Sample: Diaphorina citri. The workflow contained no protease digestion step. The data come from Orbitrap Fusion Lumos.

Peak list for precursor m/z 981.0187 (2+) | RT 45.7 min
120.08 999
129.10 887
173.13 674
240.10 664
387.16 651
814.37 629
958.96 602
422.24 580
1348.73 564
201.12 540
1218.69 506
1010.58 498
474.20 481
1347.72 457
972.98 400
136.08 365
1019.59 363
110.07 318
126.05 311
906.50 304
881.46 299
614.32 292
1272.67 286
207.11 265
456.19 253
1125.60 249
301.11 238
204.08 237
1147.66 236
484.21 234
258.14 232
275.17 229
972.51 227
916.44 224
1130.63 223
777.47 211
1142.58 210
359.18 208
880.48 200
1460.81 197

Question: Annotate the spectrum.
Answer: imm F (120.08), y(1)-18 (129.10), a(2) (173.13), b(2) (201.12), y(2)-17 (258.14), y(2) (275.17), internal-ADN (301.11), y(3) (422.24), b(5)-17 (484.21), b(6) (614.32), y(6) (777.47), y(7) (906.50), prec-17^2 (972.51), y(8) (1019.59), y(9)-17 (1130.63), y(9) (1147.66), y(10) (1218.69), y(11) (1347.72), y(11) M+1 (1348.73), y(12) (1460.81)

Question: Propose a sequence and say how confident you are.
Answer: SIADNLEAQLENKIFQK
Reliability: near certain, 99%

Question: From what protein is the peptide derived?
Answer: Pseudouridylate synthase 1 homolog (LOC103509769, A0A3Q0IU94), residues 494 to 510.

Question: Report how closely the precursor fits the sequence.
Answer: Referenced to the computed m/z of 981.0206, the error is -1.9 ppm.

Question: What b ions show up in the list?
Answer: b2 and b6.